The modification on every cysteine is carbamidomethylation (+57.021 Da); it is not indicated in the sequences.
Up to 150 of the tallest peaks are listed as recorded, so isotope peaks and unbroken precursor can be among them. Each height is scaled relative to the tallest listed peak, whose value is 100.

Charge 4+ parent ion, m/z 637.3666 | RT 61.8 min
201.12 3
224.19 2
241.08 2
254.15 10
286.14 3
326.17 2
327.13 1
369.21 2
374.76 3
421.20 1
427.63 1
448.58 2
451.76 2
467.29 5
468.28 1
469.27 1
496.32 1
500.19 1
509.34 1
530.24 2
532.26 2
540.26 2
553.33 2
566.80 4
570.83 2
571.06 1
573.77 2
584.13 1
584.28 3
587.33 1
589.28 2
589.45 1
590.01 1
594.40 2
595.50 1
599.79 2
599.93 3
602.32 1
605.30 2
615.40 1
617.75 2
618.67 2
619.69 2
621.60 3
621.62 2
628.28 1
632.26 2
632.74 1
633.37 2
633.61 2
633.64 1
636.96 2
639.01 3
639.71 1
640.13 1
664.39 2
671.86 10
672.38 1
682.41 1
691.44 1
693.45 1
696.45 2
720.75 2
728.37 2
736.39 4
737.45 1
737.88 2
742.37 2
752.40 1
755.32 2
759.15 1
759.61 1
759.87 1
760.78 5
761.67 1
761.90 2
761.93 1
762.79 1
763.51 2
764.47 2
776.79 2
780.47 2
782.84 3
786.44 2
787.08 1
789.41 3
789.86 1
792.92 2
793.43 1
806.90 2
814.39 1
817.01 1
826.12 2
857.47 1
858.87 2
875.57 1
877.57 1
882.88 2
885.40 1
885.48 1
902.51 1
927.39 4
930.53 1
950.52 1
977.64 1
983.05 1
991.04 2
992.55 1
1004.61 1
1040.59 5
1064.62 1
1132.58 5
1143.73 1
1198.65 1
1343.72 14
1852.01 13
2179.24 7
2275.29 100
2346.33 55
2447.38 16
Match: VTAPVVKPAVIEPITEIKEENAAK (confidence 99%)
Mods: none
Intensity explained: 57%
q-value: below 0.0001
Protein match: Uncharacterized protein (SAMN05444388_102164, A0A1M5ILU5)
Location: 91-114
Species: Flavobacterium johnsoniae
Peak assignments:
b2	201.12
b3-H2O	254.15
b4	369.21
y8^2+	451.76
b5	468.28
y5	532.26
y10^2+	566.80
y12^2+	671.86
int(PITEIK)	682.41
y13^2+	736.39
y7	789.41
y14^2+	792.92
y14^2+ isotope	793.43
y8-NH3	885.48
y8	902.51
y10	1132.58
y17	1852.01
y21	2275.29
y22	2346.33
y23	2447.38

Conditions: Taxonomy: Flavobacterium johnsoniae. The protease here was trypsin. Spectrometer: timsTOF Pro.